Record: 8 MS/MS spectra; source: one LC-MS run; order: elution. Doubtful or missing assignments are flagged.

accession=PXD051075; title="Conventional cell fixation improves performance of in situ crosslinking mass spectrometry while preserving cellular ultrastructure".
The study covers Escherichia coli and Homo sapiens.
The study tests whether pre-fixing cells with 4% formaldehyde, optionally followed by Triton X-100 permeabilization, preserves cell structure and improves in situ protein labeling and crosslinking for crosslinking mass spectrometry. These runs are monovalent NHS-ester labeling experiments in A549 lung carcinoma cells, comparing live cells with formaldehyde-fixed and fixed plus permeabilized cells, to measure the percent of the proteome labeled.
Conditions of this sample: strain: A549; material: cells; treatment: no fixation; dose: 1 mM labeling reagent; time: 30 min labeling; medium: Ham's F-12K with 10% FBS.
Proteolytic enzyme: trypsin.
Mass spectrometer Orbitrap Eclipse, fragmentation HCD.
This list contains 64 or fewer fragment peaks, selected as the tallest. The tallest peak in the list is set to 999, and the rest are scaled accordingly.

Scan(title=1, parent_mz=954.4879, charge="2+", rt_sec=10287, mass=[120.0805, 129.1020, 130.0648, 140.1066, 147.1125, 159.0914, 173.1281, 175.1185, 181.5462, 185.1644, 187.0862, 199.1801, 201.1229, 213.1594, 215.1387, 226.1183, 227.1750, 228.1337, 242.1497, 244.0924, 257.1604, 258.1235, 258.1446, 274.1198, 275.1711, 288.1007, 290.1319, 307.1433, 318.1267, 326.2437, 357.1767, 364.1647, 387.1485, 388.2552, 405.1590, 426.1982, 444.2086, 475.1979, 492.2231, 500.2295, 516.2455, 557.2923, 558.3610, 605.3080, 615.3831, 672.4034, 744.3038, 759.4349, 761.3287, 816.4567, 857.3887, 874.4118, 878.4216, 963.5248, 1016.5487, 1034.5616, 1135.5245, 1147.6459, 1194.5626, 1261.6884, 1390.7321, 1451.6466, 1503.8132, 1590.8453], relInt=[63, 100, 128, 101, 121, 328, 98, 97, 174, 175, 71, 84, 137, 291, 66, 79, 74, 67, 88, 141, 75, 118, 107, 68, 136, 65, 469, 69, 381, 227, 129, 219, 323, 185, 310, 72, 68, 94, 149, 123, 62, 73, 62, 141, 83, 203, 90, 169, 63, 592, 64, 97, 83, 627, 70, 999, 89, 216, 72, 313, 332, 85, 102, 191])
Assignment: MWSIENIAFGSGGGLLQK
Certainty: 0.99
Mods: none
Bonds covered: 15 of 17
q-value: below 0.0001
Protein match: Nicotinamide phosphoribosyltransferase (NAMPT, P43490)
Annotation: immonium F 120.0805; y1-18 129.1020; y1 147.1125; immonium W 159.0914; internal SI-28 173.1281; internal LL-28 199.1801; internal SI 201.1229; internal LL 227.1750; internal NI 228.1337; internal LQ 242.1497; internal EN 244.0924; y2-18 257.1604; y2-17 258.1446; internal WS 274.1198; y2 275.1711; a2 290.1319; b2 318.1267; internal IEN 357.1767; b3-18 387.1485; y3 388.2552; b3 405.1590; internal SIEN 444.2086; b4-18 500.2295; internal WSIE 516.2455; y5 558.3610; y6 615.3831; y7 672.4034; b6-17 744.3038; y8 759.4349; b6 761.3287; y9 816.4567; b7-17 857.3887; b7 874.4118; y10 963.5248; y11-18 1016.5487; y11 1034.5616; y12 1147.6459; y13 1261.6884; y14 1390.7321; y15 1503.8132; y16 1590.8453
Likely interfering peptide: VILITPTPLC[+57.0215]ETAWEEQC[+57.0215]IIQGC[+57.0215]K (3+, m/z 953.81): b2 213.1594; y2 307.1433; b3 326.2437; y3 364.1647; y4 492.2231; y5 605.3080; y7 878.4216; y9 1135.5245

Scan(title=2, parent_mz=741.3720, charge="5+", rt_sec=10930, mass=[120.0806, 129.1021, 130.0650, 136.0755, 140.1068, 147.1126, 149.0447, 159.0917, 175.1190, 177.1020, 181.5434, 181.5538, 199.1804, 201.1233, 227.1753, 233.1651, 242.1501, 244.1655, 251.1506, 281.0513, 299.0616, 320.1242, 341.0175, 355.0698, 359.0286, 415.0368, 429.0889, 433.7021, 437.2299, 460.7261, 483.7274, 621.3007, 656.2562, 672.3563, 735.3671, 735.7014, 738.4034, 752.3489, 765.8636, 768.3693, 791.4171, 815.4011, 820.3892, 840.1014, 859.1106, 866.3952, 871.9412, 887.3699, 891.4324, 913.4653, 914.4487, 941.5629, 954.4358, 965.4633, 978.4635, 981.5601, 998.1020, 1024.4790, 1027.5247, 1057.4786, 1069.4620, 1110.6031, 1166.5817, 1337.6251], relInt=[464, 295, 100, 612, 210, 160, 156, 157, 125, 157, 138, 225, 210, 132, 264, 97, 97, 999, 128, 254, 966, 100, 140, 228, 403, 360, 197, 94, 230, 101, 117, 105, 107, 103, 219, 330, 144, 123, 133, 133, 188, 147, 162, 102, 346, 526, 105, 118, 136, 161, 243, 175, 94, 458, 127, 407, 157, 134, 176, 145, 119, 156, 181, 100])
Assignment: IHWWENVYGFDMSC[+57.0215]IKDVAIKEPLVDVVDPK
Certainty: 0.90
Mods: carbamidomethylation on C14
Bonds covered: 13 of 30
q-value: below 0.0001
Protein match: Protein arginine N-methyltransferase 1 (PRMT1, Q99873)
Annotation: immonium F 120.0806; y1-18 129.1021; immonium Y 136.0755; y1 147.1126; immonium W 159.0917; y2 244.1655; b2 251.1506; internal GFD 320.1242; b6^2 433.7021; b3 437.2299; y6 672.3563; b5 752.3489; y22^3 840.1014; y23^3 859.1106; b6 866.3952; y24^3 913.4653; b7 965.4633; y9 981.5601; y27^3 1027.5247; y10 1110.6031

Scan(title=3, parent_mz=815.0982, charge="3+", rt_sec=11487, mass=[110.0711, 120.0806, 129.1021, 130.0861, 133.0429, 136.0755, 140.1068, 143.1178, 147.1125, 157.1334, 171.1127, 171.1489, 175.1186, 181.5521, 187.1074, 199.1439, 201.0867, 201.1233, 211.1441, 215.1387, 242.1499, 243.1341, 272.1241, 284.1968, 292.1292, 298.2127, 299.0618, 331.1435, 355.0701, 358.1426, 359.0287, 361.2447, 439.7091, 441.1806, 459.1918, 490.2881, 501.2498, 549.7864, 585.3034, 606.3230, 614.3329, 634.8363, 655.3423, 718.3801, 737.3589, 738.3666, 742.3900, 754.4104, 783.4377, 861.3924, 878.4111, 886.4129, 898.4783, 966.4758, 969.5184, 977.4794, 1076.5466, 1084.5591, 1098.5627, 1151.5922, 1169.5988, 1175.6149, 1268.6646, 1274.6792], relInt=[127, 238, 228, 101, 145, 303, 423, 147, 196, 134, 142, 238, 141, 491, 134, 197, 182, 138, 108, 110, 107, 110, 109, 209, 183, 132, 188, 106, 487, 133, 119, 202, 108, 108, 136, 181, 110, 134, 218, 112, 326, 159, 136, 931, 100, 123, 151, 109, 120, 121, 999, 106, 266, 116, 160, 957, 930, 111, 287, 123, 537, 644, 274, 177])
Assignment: GLLC[+57.0215]GLGAGVAEAVVVVC[+57.0215]PMETIK
Certainty: 0.99
Mods: carbamidomethylation on C4 and carbamidomethylation on C18
Bonds covered: 17 of 23
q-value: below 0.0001
Protein match: Tricarboxylate transport protein, mitochondrial (SLC25A1, P53007)
Annotation: y1-18 129.1021; y1-17 130.0861; immonium C(cam) 133.0429; a2 143.1178; y1 147.1125; b2 171.1127; internal VV-28 171.1489; internal VV 199.1439; internal AE 201.0867; internal TI 215.1387; internal LGA 242.1499; internal AEA 272.1241; b3 284.1968; internal VVV 298.2127; internal LC[+57.0215]G 331.1435; internal PME 358.1426; y3 361.2447; y7^2 439.7091; internal PMET 459.1918; y4 490.2881; b5 501.2498; b6 614.3329; y6 718.3801; b8 742.3900; y7-17 861.3924; y7 878.4111; b10 898.4783; b11 969.5184; y8 977.4794; y9 1076.5466; b12 1098.5627; b13-18 1151.5922; b13 1169.5988; y10 1175.6149; b14 1268.6646; y11 1274.6792

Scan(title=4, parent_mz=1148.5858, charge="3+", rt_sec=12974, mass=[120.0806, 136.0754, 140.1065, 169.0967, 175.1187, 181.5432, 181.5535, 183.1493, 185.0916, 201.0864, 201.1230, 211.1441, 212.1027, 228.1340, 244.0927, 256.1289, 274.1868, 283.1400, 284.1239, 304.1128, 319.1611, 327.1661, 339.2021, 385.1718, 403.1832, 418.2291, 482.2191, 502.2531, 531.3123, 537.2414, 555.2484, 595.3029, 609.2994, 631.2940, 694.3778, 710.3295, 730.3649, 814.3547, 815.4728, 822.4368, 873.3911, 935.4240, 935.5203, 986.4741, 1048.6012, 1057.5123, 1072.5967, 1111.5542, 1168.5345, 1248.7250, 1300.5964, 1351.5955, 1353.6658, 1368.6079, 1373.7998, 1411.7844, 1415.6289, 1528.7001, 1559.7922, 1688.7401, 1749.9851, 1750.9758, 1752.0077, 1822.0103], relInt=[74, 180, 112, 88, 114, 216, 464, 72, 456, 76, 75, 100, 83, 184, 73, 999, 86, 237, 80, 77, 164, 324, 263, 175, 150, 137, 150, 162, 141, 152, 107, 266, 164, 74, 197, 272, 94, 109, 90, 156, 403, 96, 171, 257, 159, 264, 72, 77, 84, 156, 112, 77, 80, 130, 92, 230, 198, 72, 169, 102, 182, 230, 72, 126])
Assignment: [+42.0106]-AAAAPNAGGSAPETAGSAEAPLQYSLLLQYLVGDK
Certainty: 0.90
Mods: acetylation on the N-terminus
Bonds covered: 14 of 34
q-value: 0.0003
Protein match: Mitochondrial import inner membrane translocase subunit Tim22 (TIMM22, Q9Y584)
Annotation: immonium Y 136.0754; b2 185.0916; a3 228.1340; b3 256.1289; internal APN 283.1400; y3 319.1611; b4 327.1661; internal PLQ 339.2021; internal SAPE 385.1718; y4 418.2291; y5 531.3123; b7 609.2994; y6 694.3778; y7 822.4368; y8 935.5203; y9 1048.6012; y11 1248.7250; y12 1411.7844; y15 1749.9851; y15+i 1750.9758

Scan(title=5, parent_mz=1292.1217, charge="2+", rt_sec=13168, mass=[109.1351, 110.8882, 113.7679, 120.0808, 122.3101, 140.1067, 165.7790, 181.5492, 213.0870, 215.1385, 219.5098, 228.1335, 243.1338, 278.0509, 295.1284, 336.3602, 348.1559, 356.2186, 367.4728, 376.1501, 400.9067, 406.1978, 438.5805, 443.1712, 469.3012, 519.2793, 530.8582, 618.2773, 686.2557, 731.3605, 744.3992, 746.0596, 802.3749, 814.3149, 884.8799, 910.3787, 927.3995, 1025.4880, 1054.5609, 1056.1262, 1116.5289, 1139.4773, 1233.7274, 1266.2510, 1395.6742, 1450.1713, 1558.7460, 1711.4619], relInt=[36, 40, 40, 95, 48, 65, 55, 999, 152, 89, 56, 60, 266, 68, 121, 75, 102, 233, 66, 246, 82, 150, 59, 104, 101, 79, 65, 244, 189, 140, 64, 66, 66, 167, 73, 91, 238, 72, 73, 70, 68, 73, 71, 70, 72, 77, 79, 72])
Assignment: ELLLYPC[+57.0215]GQQDQLPDYLELFE
Certainty: 0.90
Mods: carbamidomethylation on C7
Bonds covered: 5 of 20
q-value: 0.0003
Protein match: SH2 domain-containing protein 4A (SH2D4A, Q9H788)
Annotation: immonium F 120.0808; a2 215.1385; b2 243.1338; y2 295.1284; b3 356.2186; b4 469.3012; y8 1025.4880; b13 1558.7460

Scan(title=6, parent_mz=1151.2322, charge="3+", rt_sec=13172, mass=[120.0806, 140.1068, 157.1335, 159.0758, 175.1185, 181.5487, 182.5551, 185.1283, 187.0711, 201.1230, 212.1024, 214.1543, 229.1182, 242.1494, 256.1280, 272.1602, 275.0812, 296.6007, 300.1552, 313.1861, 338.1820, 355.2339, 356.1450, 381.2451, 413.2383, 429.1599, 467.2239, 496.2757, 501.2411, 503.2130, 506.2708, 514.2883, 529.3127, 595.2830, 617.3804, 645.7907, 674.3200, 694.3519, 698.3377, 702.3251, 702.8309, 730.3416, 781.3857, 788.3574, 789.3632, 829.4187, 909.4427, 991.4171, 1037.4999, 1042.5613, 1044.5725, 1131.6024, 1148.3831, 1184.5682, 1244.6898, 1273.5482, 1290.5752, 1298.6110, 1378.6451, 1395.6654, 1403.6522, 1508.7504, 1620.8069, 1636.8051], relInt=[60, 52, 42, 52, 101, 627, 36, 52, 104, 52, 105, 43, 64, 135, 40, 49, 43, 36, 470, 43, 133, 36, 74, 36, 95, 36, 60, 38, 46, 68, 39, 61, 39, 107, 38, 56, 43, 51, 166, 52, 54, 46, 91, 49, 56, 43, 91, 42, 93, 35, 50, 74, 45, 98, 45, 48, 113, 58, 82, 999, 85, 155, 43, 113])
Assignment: DAIITC[+57.0215]NPEEFIVEALQLPNFQQSVQEYR
Certainty: 0.99
Mods: carbamidomethylation on C6
Bonds covered: 21 of 28
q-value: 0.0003
Protein match: Zinc phosphodiesterase ELAC protein 2 (ELAC2, Q9BQ52)
Annotation: immonium F 120.0806; internal AI-28 157.1335; a2 159.0758; y1 175.1185; internal AI 185.1283; b2 187.0711; internal VE-28 201.1230; internal NP 212.1024; internal LQ-28 214.1543; internal VE 229.1182; internal LQ 242.1494; a3 272.1602; internal C[+57.0215]N 275.0812; b3 300.1552; internal ALQ 313.1861; y2 338.1820; internal LQL 355.2339; internal PEE 356.1450; b4 413.2383; y3 467.2239; b5-18 496.2757; internal PEEF 503.2130; b5 514.2883; y4 595.2830; b6 674.3200; y5 694.3519; y11^2 698.3377; internal PNFQQS 702.3251; y6 781.3857; b7 788.3574; y7 909.4427; y8 1037.4999; y9 1184.5682; b11-17 1273.5482; b11 1290.5752; y10 1298.6110; y11-17 1378.6451; y11 1395.6654; b12 1403.6522; y12 1508.7504; y13 1636.8051

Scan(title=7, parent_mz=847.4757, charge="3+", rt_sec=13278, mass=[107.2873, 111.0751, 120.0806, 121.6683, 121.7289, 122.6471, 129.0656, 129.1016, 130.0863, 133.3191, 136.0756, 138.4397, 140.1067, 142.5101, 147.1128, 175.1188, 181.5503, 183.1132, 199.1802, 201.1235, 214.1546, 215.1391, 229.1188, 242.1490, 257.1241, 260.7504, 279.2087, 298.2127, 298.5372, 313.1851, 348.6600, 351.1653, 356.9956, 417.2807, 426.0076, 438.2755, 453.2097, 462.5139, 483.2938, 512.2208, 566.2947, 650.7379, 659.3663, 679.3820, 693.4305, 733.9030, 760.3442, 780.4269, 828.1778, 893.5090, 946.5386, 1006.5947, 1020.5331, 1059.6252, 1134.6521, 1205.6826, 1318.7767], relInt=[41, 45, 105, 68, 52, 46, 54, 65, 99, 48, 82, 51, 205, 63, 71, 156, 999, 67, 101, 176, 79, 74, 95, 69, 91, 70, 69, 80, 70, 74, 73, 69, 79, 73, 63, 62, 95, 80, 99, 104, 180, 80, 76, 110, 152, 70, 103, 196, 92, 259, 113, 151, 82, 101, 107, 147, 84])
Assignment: LLAGQPLPAEMTLAQLLTLLYDR
Certainty: 0.99
Mods: none
Bonds covered: 13 of 22
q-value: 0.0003
Protein match: Dual E2 ubiquitin-conjugating enzyme/E3 ubiquitin-protein ligase BIRC6 (BIRC6, Q9NR09)
Annotation: immonium Y 136.0756; y1 175.1188; a2 199.1802; internal LAG 242.1490; internal AGQ 257.1241; b3 298.2127; internal LAQ 313.1851; y3 453.2097; b5 483.2938; y4 566.2947; y5 679.3820; b7 693.4305; y6 780.4269; y7 893.5090; y8 1006.5947; y9 1134.6521; y10 1205.6826; y11 1318.7767

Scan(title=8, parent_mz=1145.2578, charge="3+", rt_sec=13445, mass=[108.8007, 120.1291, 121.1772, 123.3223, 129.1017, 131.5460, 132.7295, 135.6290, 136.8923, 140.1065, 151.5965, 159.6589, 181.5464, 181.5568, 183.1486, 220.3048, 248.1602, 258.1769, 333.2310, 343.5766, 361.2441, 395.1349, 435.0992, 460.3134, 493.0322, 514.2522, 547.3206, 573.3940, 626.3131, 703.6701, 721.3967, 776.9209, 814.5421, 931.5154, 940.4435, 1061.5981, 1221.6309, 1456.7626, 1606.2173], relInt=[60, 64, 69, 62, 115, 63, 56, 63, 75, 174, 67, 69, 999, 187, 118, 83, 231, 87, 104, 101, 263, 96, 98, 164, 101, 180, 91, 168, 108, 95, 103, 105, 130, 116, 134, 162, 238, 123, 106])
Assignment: KEM[+15.9949]IDFPYSFKPFFC[+57.0215]LEKYLGGLFVLTK
Certainty: 0.60
Other possibilities: something unlisted 0.40
Annotation: y1-18 129.1017; y2 248.1602; y3 361.2441; y4 460.3134; y10-17^2 547.3206